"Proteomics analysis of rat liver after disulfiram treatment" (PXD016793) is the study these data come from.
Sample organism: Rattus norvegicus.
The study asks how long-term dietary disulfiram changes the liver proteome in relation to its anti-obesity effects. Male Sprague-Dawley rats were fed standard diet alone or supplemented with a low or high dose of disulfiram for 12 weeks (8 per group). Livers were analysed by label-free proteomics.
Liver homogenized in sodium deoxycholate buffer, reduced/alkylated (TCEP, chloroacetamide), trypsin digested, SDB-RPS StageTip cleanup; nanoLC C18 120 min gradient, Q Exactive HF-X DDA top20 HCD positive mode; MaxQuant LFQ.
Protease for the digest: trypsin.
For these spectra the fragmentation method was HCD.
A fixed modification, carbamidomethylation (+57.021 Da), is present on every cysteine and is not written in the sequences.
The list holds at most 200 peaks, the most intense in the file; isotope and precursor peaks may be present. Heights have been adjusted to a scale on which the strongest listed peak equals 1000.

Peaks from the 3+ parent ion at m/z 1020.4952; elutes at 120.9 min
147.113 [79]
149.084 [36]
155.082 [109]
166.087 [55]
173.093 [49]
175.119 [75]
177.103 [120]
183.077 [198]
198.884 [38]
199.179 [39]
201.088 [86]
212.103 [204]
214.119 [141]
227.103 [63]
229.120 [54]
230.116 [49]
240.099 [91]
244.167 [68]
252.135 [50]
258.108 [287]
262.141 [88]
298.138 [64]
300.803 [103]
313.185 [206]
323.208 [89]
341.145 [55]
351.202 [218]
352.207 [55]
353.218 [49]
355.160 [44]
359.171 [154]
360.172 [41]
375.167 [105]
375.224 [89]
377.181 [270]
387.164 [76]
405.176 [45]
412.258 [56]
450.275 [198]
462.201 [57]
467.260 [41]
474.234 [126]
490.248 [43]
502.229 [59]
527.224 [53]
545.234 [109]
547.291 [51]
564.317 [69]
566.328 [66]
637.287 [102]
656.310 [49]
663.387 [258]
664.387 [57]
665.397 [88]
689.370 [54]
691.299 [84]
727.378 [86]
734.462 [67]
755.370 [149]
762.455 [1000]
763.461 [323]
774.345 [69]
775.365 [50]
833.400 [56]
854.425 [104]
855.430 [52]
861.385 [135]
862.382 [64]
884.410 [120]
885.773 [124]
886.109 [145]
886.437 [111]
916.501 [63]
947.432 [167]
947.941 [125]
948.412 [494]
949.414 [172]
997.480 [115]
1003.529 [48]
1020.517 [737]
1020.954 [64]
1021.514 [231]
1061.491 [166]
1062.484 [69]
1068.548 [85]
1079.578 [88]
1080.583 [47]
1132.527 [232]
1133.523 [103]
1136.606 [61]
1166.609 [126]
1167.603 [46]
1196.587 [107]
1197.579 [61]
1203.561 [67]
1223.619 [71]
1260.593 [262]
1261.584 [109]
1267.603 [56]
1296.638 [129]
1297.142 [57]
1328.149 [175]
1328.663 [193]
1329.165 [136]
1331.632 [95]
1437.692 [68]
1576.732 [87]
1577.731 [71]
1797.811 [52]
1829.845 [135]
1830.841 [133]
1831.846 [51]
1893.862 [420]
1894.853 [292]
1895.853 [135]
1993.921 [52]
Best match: EAGFPPGVVNVVPGYGSTAGAAISSHM[+15.9949]DIDK [very high, 99%]
Molecular formula: C134H207N35O45S
Error: -2.2 ppm
Cleavages seen: 22 of 30
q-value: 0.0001
From protein: Aldehyde dehydrogenase, cytosolic 1 (Aldh1a7, P13601)
Protein positions: 211-241
Measured neutral mass: 3058.464 Da
Fragment ions:
y1: 147.113
a2: 173.093
b2-H2O: 183.077
b2: 201.088
a3: 230.116
b3-H2O: 240.099
int PPG: 252.135
b3: 258.108
y2: 262.141
int VVN: 313.185
int PPGV: 351.202
int PPGV M+1: 352.207
int PGVV: 353.218
int PGYG: 375.167
y3: 375.224
a4: 377.181
b4-H2O: 387.164
b4: 405.176
int VVNV: 412.258
int PGYGS: 462.201
int PGVVN: 467.260
a5: 474.234
y4: 490.248
b5: 502.229
int PPGVVN: 564.317
int PGVVNV: 566.328
y5: 637.287
b7: 656.310
a8: 727.378
b8: 755.370
y6: 774.345
b9: 854.425
b9 M+1: 855.430
y7: 861.385
y7 M+1: 862.382
y8-CH4SO: 884.410
y19++: 947.432
y19++ M+1: 947.941
y8: 948.412
y8 M+1: 949.414
y9: 1061.491
y10: 1132.527
y10 M+1: 1133.523
b12: 1166.609
b12 M+1: 1167.603
y12-CH4SO: 1196.587
y11: 1203.561
y12: 1260.593
y27++: 1328.149
y13: 1331.632
y16: 1576.732
y16 M+1: 1577.731
y19: 1893.862
y19 M+1: 1894.853
y19 M+2: 1895.853